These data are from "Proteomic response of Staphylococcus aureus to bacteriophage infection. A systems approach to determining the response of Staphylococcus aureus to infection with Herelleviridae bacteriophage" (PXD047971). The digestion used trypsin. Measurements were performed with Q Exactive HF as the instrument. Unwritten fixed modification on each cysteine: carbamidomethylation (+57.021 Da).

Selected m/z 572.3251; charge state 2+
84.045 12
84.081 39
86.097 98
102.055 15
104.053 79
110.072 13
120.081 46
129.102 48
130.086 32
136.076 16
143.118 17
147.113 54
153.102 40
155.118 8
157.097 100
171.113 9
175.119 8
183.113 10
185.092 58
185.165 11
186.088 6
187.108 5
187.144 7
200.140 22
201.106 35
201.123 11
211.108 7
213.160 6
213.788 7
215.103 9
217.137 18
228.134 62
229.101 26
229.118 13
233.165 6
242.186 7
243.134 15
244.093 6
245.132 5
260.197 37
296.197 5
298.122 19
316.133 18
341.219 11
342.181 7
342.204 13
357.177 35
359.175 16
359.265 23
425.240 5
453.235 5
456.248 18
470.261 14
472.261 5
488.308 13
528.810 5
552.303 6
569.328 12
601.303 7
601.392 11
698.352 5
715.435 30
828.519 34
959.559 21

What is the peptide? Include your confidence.
SPMLNLEVLK, 99%

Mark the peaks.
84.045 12 E-18 immonium
84.081 39 K-17 immonium
86.097 98 L/I immonium
102.055 15 E immonium
104.053 79 M immonium
110.072 13 none
120.081 46 none
129.102 48 y1-18
130.086 32 y1-17
136.076 16 none
143.118 17 none
147.113 54 y1
153.102 40 none
155.118 8 none
157.097 100 a2
171.113 9 none
175.119 8 none
183.113 10 none
185.092 58 b2
185.165 11 internal VL-28
186.088 6 none
187.108 5 none
187.144 7 none
200.140 22 internal LN-28
201.106 35 internal PM-28
201.123 11 internal EV-28
211.108 7 internal EV-18
213.160 6 internal VL
213.788 7 none
215.103 9 none
217.137 18 internal ML-28
228.134 62 internal LN
229.101 26 internal PM
229.118 13 internal EV
233.165 6 none
242.186 7 y2-18
243.134 15 internal LE
244.093 6 none
245.132 5 internal ML
260.197 37 y2
296.197 5 none
298.122 19 b3-18
316.133 18 b3
341.219 11 internal LNL
342.181 7 none
342.204 13 internal LEV
357.177 35 internal NLE
359.175 16 internal MLN
359.265 23 y3
425.240 5 none
453.235 5 none
456.248 18 internal NLEV
470.261 14 internal LNLE
472.261 5 internal MLNL
488.308 13 y4
528.810 5 y9^2+
552.303 6 none
569.328 12 none
601.303 7 none
601.392 11 y5
698.352 5 internal PMLNLE
715.435 30 y6
828.519 34 y7
959.559 21 y8

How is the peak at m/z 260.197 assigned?
Identity of m/z 260.197: y2 - the last 2 residues (LK), charge 1+.

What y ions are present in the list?
y1, y2, y3, y4, y5, y6, y7, y8 and y9.